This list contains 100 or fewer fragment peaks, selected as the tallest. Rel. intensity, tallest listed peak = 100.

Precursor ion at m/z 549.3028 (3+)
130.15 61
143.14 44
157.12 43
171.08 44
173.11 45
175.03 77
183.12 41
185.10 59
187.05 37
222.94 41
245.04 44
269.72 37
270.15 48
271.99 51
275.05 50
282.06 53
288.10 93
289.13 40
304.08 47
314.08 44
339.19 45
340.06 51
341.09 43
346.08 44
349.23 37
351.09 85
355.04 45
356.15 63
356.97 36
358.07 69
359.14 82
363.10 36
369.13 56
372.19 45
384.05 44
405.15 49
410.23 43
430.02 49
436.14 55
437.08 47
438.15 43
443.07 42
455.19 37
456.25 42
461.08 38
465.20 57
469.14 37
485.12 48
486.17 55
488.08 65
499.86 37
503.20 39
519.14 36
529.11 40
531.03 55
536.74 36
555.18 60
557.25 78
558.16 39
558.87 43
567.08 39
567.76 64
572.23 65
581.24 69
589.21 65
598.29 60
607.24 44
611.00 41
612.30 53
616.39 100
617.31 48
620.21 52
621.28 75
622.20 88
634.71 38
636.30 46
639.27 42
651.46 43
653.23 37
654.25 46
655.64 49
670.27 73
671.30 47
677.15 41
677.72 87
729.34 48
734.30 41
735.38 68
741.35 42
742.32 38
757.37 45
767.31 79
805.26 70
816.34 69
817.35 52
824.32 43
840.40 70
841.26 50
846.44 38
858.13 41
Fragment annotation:
275.05: y3
288.10: b3
359.14: b4
572.23: b6
621.28: y6
729.34: y15++
734.30: y7
Match: STVAVNVAVALAQM(ox)GAK
Probability correct: 99%
Elemental formula: C70H124N20O23S
Matched intensity: 9%
Bonds covered: 7 of 16
From protein: Iron-sulfur cluster carrier protein (Tery_1165, Q116P8)
Location: 115-131
Species: Trichodesmium erythraeum

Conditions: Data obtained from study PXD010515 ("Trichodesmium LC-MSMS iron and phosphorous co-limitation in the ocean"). Sample species: Trichodesmium erythraeum IMS101. Digestion: trypsin. The instrument in this experiment was Orbitrap Fusion. MS2 resolution: low (0.5 m/z tolerance).